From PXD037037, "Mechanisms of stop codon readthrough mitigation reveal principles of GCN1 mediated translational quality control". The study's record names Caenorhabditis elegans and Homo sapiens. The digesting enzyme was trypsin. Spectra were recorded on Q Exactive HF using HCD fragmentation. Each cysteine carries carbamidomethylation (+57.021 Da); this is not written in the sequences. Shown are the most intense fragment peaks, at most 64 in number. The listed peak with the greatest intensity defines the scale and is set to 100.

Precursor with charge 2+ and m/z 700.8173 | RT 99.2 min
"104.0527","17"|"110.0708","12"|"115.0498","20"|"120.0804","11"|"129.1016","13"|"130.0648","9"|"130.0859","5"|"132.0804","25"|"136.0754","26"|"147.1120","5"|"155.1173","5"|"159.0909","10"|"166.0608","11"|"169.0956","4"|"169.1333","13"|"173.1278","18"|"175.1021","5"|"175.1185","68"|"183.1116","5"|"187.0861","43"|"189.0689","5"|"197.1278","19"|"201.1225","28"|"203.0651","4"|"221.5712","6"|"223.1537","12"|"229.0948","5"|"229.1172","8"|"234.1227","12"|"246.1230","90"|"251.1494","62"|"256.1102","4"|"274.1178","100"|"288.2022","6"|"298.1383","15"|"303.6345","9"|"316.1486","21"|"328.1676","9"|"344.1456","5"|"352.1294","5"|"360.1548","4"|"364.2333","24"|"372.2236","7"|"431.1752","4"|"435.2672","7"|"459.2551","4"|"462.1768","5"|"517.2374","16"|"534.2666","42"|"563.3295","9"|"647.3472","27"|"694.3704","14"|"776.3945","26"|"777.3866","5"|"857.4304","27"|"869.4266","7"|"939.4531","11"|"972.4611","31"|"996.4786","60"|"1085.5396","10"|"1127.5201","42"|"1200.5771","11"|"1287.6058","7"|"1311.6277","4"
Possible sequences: {"SWMGYELPFDR": "99%"}
Molecular formula: C65H89N15O18S | Source protein: Holocytochrome c-type synthase (HCCS, P53701) | Protein's organism: Homo sapiens | Observed mass: 1399.620 Da
Labelled peaks:
- 175.1185: y1
- 534.2666: y4
- 647.3472: y5
- 776.3945: y6
- 939.4531: y7
- 996.4786: y8
- 1127.5201: y9
- 274.1178: b2
- 462.1768: b4
- 517.2374: y4-17
- 256.1102: b2-18
- 246.1230: a2
- 189.0689: internal MG
- 352.1294: internal MGY
- 360.1548: internal PFD
- 104.0527: Imm-M
- 120.0804: Imm-F
- 136.0754: Imm-Y
- 159.0909: Imm-W
Likely also present: LSDLDYMQFIR (2+), giving b2 201.1225, y2 288.2022, b3 316.1486, y3 435.2672, y4 563.3295, y5 694.3704, y6 857.4304, y7 972.4611, y8 1085.5396, y10 1287.6058